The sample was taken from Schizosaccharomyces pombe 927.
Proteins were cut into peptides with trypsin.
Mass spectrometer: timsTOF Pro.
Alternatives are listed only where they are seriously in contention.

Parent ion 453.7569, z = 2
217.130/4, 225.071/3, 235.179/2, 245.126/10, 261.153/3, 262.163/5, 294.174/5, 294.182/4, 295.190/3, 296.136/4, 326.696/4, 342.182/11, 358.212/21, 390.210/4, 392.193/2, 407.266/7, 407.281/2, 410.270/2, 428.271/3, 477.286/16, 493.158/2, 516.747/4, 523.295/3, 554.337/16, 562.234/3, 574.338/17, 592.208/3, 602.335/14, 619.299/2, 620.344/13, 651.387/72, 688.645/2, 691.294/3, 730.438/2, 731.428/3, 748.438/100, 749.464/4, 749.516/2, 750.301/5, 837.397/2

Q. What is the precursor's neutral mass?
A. Multiplying (m/z − 1.00728) by 2 gives a neutral mass of 905.499 Da.

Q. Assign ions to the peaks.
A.
y2: 294.182
y3: 407.266
y4: 554.337
y5: 651.387
y6: 748.438
internal PPF: 342.182
internal PFL: 358.212
internal PPFLF: 602.335

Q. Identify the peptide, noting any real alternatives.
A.
1) SAPPFLFK (99%)